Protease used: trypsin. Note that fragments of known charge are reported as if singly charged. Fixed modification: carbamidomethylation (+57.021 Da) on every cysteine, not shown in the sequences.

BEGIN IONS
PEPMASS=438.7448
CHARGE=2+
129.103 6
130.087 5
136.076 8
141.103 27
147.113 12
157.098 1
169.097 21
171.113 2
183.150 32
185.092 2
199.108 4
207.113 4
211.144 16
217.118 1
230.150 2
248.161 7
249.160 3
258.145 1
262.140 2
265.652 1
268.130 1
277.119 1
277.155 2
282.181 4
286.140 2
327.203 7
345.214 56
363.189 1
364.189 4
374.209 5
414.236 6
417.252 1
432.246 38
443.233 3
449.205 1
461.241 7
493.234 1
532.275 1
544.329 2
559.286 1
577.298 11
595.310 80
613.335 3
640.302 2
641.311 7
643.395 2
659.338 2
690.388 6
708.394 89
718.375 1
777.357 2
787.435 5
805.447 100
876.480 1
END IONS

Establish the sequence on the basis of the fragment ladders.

Precursor m/z 438.7448, charge 2+, neutral mass 875.475 Da.

y series, C-terminal end first, starting from the mass of water plus a proton (19.018):
y1 147.113: +128.095 = K
y2 248.161: +101.048 = T
y3 345.214: +97.053 = P
y4 432.246: +87.032 = S
y5 595.310: +163.064 = Y
y6 708.394: +113.084 = L/I
y7 805.447: +97.053 = P
Last y ion to MH+: 71.04 = A

Series: b; read from: N-terminus; start: a proton (1.007):
b2 169.097: +168.090 = perhaps A + P (order unknown)
b3 282.181: +113.084 = L/I
b5 532.275: +250.094 = perhaps S + Y (order unknown)
From the last b ion to the whole peptide (MH+ - H2O): 326.20 = unidentified residues

For the matched peptide, APLYSPTK, the calculated mass is 875.475 Da. The steps do not tell L from I, so the letters chosen there are not shown by the ladders.

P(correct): 99%
Ion assignments: 805.447 [y7], 708.394 [y6], 595.310 [y5], 345.214 [y3], 432.246 [y4], 183.150 [internal PL-CO], 141.103 [a2], 169.097 [b2], 211.144 [internal PL], 147.113 [y1], 577.298 [y5-H2O], 136.076 [imm Y], 461.241 [internal PLYS], 327.203 [y3-H2O], 248.161 [y2], 129.103 [y1-H2O], 414.236 [y4-H2O], 690.388 [y6-H2O], 374.209 [internal PLY], 130.087 [y1-NH3], 787.435 [y7-H2O], 199.108 [internal PT], 364.189 [internal LYS], 282.181 [b3], 249.160 [internal LY-CO], 230.150 [y2-H2O], 277.155 [internal LY], 185.092 [internal SP], 286.140 [internal SPT], 659.338 [internal PLYSPT], 171.113 [internal PT-CO], 268.130 [internal SPT-H2O], 449.205 [internal YSPT], 532.275 [b5], 157.098 [internal SP-CO], 876.480 [prec]